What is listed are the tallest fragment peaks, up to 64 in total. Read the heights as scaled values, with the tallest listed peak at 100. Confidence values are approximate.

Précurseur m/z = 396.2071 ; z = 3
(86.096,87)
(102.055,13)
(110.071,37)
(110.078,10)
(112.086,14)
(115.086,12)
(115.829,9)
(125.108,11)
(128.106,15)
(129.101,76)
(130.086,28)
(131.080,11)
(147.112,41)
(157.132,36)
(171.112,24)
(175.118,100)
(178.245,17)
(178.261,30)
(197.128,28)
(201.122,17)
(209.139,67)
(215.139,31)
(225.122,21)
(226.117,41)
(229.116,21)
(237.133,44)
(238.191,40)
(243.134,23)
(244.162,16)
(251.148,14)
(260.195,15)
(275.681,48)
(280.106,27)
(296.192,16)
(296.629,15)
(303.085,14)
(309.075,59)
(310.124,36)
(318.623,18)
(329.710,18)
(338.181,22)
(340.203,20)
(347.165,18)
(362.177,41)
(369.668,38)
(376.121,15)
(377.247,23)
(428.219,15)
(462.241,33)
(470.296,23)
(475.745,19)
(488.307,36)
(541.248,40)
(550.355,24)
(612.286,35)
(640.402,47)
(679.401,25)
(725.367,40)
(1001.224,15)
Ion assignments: 175.118 = y1 | 86.096 = immonium L/I | 209.139 = a2 | 237.133 = b2 | 725.367 = y7 | 541.248 = y5 | 110.071 = immonium H | 612.286 = y6 | 462.241 = b4 | 475.745 = y9^2 | 347.165 = y3 | 112.086 = immonium R-17
Top candidate: HVPQLAGHGDR (confidence 99%)
Modifications: none
Formula: C50H79N19O15
Monoisotopic mass: 1185.6003 Da
Precursor error: -0.7 ppm
Cleavages seen: 6 of 10
Observed mass: 1185.599 Da
Order taken from the database: H1-V2, P3-Q4, G7-H8, G9-D10

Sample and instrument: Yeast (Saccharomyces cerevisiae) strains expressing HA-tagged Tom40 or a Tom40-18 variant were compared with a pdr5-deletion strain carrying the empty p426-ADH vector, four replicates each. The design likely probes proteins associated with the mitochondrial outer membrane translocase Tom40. Conditions of this sample: organism: Saccharomyces cerevisiae. Digestion enzyme: trypsin. Fragmentation technique: HCD.